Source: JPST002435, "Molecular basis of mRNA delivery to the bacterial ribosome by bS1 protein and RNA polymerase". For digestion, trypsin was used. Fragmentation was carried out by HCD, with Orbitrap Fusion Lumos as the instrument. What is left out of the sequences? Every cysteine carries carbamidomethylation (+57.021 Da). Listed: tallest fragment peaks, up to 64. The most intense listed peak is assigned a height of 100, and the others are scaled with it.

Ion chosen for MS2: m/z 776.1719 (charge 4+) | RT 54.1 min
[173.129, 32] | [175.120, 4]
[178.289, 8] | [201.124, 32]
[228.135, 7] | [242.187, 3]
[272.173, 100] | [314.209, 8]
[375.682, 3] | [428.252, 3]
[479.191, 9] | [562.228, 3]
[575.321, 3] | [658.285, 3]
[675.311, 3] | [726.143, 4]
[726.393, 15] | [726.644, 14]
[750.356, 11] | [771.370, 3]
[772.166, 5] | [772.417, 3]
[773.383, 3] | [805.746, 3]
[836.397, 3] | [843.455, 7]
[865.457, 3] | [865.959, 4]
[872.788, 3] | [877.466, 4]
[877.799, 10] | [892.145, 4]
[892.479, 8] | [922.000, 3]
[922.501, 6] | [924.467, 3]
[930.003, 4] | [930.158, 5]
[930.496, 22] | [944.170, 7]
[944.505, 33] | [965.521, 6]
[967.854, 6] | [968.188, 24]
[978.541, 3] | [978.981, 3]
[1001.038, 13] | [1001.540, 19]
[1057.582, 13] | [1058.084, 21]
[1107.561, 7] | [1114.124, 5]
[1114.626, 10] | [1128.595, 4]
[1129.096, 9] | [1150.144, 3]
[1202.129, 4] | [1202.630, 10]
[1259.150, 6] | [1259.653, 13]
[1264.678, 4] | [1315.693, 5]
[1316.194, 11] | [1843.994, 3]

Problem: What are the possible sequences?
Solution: TVINFDNAIIAAGSRPIQLPFIPHEDPR [99%]

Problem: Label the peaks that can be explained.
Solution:
173.129 a2
175.120 y1
201.124 b2
228.135 internal IN
272.173 y2
314.209 b3
375.682 y6++
428.252 b4
479.191 internal PHED
575.321 b5
726.143 y26++++
750.356 y6
772.417 b15++
892.145 y24+++
892.479 y15-H2O++
930.003 y16++
930.158 y25+++
944.170 b26+++
965.521 y17++
967.854 y26+++
1001.038 y18++
1001.540 y18++ isotope
1057.582 y19++
1058.084 y19++ isotope
1107.561 y9
1114.124 y20++
1114.626 y20++ isotope
1202.630 y10-H2O